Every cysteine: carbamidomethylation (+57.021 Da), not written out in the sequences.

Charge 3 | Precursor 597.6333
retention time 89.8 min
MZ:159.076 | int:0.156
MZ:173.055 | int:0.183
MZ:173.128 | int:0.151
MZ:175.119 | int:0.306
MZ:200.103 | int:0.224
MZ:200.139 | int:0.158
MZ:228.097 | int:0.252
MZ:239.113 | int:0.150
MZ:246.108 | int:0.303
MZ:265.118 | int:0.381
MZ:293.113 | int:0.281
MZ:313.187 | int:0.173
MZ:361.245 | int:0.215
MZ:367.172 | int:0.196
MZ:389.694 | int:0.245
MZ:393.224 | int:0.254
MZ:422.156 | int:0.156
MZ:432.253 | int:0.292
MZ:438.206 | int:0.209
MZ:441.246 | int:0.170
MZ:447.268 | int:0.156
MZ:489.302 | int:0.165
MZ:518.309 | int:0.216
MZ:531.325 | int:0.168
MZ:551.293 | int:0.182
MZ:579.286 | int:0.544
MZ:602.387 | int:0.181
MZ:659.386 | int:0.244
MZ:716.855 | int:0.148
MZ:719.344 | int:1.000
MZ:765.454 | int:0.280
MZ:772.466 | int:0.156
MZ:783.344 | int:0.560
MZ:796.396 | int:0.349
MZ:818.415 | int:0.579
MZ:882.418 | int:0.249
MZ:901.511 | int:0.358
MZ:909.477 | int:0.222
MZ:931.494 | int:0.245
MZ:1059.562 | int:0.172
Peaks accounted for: 175.119 y1; 393.224 y3; 579.286 y5; 783.344 y7; 882.418 y8; 716.855 y13++; 246.108 b3; 796.396 b8; 909.477 b9; 719.344 y7-CH4SO; 818.415 y8-CH4SO; 931.494 y9-CH4SO; 1059.562 y10-CH4SO; 228.097 b3-H2O; 389.694 b8-H2O++; 367.172 int(THQ); 438.206 int(ATHQ)
Shortlist:
1. SGTLATHQIVGM(ox)GEAFR - 0.99
Modifications: oxidation on M12; Molecular formula: C76H123N23O25S; Calculated monoisotopic mass: 1789.8781 Da; Bond coverage: 8 of 16; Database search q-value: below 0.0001; Source protein: Cysteine desulfurase IscS (iscS, Q9HXI8); Location: 241-257; Species: Pseudomonas aeruginosa; Precursor neutral mass: 1789.878 Da; Order taken from the database: S1-T3, A5-Q8, G11-M12, G13-E14, A15-F16

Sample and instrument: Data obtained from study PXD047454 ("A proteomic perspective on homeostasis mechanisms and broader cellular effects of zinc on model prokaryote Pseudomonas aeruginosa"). Organism of origin: Pseudomonas aeruginosa PAO1. Experimental condition: material: cells; medium: M9 minimal medium; time: 16 h (mid-log phase). The digesting enzyme was trypsin. Tandem mass spectra were obtained on Q Exactive.